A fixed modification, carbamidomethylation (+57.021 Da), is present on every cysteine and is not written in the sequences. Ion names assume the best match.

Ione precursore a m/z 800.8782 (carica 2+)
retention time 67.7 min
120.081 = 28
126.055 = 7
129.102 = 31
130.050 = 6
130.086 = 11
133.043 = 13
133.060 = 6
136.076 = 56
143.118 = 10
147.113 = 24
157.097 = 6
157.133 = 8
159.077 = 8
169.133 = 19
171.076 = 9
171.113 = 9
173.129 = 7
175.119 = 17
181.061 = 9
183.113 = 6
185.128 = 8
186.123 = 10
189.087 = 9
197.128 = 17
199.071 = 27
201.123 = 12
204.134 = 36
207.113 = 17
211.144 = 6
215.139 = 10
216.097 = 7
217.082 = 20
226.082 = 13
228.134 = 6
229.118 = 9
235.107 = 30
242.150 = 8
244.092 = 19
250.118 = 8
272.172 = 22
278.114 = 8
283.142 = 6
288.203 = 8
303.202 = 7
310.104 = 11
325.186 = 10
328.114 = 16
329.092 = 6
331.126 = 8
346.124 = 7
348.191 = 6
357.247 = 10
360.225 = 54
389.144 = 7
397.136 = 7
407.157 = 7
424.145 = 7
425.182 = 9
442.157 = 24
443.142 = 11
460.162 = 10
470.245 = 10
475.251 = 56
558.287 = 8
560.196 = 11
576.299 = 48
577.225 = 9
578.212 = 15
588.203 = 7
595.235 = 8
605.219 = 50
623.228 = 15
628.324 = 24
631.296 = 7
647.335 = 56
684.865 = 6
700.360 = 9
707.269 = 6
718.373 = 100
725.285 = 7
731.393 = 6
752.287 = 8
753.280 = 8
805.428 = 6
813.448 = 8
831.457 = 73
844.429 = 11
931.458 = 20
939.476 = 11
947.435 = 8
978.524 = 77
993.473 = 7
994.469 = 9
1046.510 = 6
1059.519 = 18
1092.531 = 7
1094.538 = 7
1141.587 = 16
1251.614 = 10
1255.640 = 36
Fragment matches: 120.081 is imm(F), 129.102 is y(1)-H2O, 130.086 is y(1)-NH3, 136.076 is imm(Y), 147.113 is y(1), 157.097 is int(GV), 157.133 is int(LA-CO), 185.128 is int(LA), 186.123 is y(2)-H2O, 189.087 is a(2), 199.071 is b(2)-H2O, 204.134 is y(2), 216.097 is int(EN-CO), 217.082 is b(2), 226.082 is int(EN-H2O), 244.092 is int(EN), 250.118 is int(NY-CO), 278.114 is int(NY), 303.202 is y(3), 328.114 is b(3)-H2O, 331.126 is int(SEN), 346.124 is b(3), 360.225 is y(4), 389.144 is int(ENY-H2O), 407.157 is int(ENY), 425.182 is int(NYF), 442.157 is b(4)-H2O, 443.142 is b(4)-NH3, 460.162 is b(4), 475.251 is y(5), 558.287 is y(6)-H2O, 576.299 is y(6), 595.235 is a(5), 605.219 is b(5)-H2O, 623.228 is b(5), 628.324 is y(12)^2+, 647.335 is y(7), 700.360 is y(8)-H2O, 718.373 is y(8), 752.287 is b(6)-H2O, 813.448 is y(9)-H2O, 831.457 is y(9), 978.524 is y(10), 1141.587 is y(11), 1255.640 is y(12)
Proposed peptide: ESENYFLAATN(+0.98)GVGK, firm, 99%
Modifications: deamidation on N11; Molecular formula: C70H105N17O26; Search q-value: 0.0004; Protein's organism: Giardia intestinalis; Observed mass: 1599.742 Da; Residues whose order the peaks leave open: E1-S2

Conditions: The specimen is from Giardia lamblia ATCC 50803. Protease: trypsin. The fragmentation method was HCD, and the measurements were made on Q Exactive Plus.